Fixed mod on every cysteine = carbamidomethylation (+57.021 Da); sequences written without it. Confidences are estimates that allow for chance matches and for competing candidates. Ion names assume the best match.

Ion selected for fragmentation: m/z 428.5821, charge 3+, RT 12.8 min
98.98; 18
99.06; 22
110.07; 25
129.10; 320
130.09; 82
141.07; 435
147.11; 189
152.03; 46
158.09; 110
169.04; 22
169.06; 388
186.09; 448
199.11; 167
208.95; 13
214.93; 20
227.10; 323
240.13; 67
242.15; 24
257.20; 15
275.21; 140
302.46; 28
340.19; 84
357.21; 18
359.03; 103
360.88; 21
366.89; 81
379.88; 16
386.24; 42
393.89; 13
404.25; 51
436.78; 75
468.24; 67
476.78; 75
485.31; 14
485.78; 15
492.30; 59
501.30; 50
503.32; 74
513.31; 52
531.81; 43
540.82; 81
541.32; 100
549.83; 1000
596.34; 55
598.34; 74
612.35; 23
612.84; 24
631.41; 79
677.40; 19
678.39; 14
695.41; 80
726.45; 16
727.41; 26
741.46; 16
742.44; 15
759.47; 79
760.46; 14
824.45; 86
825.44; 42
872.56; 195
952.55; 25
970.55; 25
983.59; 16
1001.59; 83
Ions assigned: 147.11: y1 +K, 275.21: y2 +K, 404.25: y3 +E, 503.32: y4 +V, 631.41: y5 +K, 759.47: y6 +Q, 872.56: y7 +L, 436.78: y7²⁺, 1001.59: y8 +E, 501.30: y8²⁺, 549.83: y9²⁺ +P, 366.89: y9³⁺, 186.09: b2 +AN, 129.10: y1-H2O, 130.09: y1-NH3, 257.20: y2-H2O, 386.24: y3-H2O, 485.31: y4-H2O, 741.46: y6-H2O, 742.44: y6-NH3, 983.59: y8-H2O, 492.30: y8-H2O²⁺, 540.82: y9-H2O²⁺, 598.34: y10-NH3²⁺, 169.06: b2-NH3, 158.09: a2, 199.11: int PE-CO, 227.10: int PE, 242.15: int LQ, 340.19: int PEL, 357.21: int KVE, 468.24: int PELQ, 596.34: int PELQK, 541.32: y9-H2O²⁺+i
Best hit: ANPELQKVEKK
Posterior probability: 99%
Formula: C56H98N16O18
Calculated monoisotopic mass: 1282.7245 Da
Matched intensity: 76%
Cleavages seen: 9 of 10
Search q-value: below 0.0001
Source protein: Large ribosomal subunit protein uL18 (A0A7M7GB40)
Location: 249-259
Protein's organism: Nasonia vitripennis
Measured neutral mass: 1282.724 Da
Order not fixed by the main ion series: A1-N2

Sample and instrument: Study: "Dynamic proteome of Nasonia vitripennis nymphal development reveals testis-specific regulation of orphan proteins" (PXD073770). Origin (species): Nasonia vitripennis. Peptides were produced with trypsin as the protease. Spectrometer: Q Exactive HF.